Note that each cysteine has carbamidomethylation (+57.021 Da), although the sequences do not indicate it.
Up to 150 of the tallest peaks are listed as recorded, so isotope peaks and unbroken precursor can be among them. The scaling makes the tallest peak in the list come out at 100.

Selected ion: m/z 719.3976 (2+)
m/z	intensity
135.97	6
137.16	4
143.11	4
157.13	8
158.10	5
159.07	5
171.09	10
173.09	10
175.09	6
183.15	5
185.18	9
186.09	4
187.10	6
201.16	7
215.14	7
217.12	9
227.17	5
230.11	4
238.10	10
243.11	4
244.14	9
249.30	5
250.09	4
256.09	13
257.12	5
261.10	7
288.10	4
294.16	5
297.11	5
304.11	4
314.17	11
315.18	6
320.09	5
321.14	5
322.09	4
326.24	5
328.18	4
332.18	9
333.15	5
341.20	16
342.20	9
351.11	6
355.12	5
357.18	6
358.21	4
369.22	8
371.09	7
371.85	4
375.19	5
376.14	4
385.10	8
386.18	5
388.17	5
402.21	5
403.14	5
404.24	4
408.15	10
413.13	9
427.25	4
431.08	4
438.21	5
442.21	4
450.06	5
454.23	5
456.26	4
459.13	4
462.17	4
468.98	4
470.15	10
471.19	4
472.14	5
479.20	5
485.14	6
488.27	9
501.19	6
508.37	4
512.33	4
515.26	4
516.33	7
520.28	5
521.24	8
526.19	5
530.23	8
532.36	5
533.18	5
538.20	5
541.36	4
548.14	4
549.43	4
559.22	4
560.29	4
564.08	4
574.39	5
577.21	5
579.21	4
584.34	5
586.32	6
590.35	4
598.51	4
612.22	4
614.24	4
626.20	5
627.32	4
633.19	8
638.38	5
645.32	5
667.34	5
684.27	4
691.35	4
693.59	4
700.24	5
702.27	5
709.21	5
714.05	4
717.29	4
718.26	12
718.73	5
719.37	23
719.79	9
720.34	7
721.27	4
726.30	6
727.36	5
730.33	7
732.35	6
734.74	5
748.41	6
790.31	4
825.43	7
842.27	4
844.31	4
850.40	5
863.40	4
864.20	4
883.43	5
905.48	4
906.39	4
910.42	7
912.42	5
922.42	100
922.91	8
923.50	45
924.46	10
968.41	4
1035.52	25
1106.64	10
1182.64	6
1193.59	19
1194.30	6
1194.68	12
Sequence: FPSALPYFLGGLR - very high
Modifications: none | Chemical formula: C71H104N16O16 | Precursor error: -0.7 ppm | Explained intensity: 26% | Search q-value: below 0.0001 | From protein: Binding-protein-dependent transport systems inner membrane component (Tery_1625, Q115C1) | Species: Trichodesmium erythraeum | Order not shown by the fragments: F1-P2, Y7-F8
Explained peaks:
  922.42 y8
  1035.52 y9
  1193.59 y11
  314.17 b3-H2O
  1106.64 y10
  217.12 a2
  413.13 y7²⁺
  488.27 a5
  332.18 b3
  385.10 b4-H2O or y4-NH3
  516.33 b5
  825.43 y7
  135.97 imm(Y)
  175.09 y1
  227.17 b2-H2O
  403.14 b4
  402.21 y4
  375.19 a4
  288.10 y2
  304.11 a3
  515.26 y5

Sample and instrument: The sample was obtained from Trichodesmium erythraeum IMS101. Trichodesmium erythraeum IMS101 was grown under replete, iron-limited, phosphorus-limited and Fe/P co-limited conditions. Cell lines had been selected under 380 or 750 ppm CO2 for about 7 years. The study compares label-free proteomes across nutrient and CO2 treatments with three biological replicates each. Sample details: strain: IMS101. Protease for the digest: trypsin. Instrument of acquisition: Orbitrap Fusion. The fragment scans are low resolution (about ±0.5 m/z).